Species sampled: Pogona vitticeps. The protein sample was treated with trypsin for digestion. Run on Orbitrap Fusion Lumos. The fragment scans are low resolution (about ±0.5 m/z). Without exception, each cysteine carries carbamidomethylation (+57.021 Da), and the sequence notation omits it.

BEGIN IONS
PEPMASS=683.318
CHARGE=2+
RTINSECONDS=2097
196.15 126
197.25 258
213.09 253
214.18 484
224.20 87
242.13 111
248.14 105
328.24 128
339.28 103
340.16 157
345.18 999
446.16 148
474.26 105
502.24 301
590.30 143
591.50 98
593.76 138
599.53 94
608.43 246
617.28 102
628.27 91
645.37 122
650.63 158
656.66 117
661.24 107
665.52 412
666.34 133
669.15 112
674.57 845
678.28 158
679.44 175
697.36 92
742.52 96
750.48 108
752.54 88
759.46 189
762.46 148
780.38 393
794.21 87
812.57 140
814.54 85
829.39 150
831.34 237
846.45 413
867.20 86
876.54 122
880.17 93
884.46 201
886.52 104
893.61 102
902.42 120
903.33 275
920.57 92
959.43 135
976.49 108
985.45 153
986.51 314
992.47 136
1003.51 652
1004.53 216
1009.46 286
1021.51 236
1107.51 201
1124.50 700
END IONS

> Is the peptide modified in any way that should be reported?
No.

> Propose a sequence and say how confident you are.
QIDYSNKATPDN [0.99]

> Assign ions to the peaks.
345.18 is y3, 674.57 is prec-H2O++, 1124.50 is y10, 1003.51 is b9-H2O, 214.18 is a2, 846.45 is y8, 502.24 is b4-H2O, 1009.46 is y9, 831.34 is b7-H2O, 1021.51 is b9, 1107.51 is y10-NH3, 759.46 is y7, 340.16 is b3-NH3, 829.39 is y8-NH3, 446.16 is y4, 590.30 is b5-NH3, 992.47 is y9-NH3, 645.37 is y6, 902.42 is b8-H2O, 242.13 is b2, 248.14 is y2, 339.28 is b3-H2O, 920.57 is b8, 628.27 is y6-NH3, 224.20 is b2-H2O

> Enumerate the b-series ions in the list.
b2, b8 and b9.

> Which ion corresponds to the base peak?
The peak at m/z 345.18 comes from y3, that is, the last 3 residues (PDN), charge 1+.

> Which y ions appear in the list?
y2, y3, y4, y6, y7, y8, y9 and y10.

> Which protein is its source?
NADH dehydrogenase [ubiquinone] 1 beta subcomplex subunit 5, mitochondrial (NDUFB5, A0A6J0U265), residues 178 to 189.